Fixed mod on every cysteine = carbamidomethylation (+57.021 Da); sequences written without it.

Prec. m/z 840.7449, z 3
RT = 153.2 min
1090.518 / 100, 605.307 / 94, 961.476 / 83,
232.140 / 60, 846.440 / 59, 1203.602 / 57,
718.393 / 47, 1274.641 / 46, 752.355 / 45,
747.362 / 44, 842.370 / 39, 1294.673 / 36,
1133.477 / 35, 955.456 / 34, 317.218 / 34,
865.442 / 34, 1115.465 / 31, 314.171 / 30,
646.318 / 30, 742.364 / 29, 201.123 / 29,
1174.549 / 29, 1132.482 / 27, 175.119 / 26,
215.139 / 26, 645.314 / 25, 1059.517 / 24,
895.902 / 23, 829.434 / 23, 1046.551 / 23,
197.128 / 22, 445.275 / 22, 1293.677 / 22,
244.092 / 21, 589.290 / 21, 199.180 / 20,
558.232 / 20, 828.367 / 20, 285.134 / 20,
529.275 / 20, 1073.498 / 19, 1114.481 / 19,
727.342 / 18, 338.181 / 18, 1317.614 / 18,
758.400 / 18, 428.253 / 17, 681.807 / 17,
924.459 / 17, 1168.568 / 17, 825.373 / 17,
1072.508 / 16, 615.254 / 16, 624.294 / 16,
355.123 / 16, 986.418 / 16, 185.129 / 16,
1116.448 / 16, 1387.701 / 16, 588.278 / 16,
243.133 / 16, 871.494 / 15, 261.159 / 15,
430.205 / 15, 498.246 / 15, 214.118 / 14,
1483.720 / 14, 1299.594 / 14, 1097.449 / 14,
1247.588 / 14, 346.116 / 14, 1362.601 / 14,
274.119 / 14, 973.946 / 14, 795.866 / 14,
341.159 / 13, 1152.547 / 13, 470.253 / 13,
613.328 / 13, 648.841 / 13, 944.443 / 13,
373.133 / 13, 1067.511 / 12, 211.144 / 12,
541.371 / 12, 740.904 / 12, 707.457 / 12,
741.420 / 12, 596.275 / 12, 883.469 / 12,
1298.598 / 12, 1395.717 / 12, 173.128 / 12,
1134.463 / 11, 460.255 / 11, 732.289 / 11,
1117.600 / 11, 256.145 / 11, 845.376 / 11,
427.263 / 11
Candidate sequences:
#1 VNFHFILFN(deam)NVDGHLYELDGR (55%)
#2 VNFHFILFNN(deam)VDGHLYELDGR (40%)
Too few site-determining ions to place the modification firmly.
Species: Mus musculus | Neutral mass: 2519.213 Da
Peak identities for the leading candidate: y1 (175.119), y2 (232.140), y4 (460.255), y5 (589.290), y6 (752.355), y7 (865.442), y9 (1059.517), y10 (1174.549), y14 2+ (825.373), b2 (214.118), b4 (498.246), b5 (645.314), b6 (758.400), b7 (871.494), a4 (470.253)
Probable second peptide in the scan: WNTDNTLGTEIAIEDQICQGLK/3 at m/z 840.41, with y3 (317.218), y4 (445.275), y5 (605.307), y6 (718.393), b7 (845.376), y8 (961.476), y9 (1090.518), y10 (1203.602), y11 (1274.641)

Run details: In terms of species, the sample is from Mus musculus. Enzyme: trypsin. How were the spectra acquired? On Q Exactive Plus, using HCD.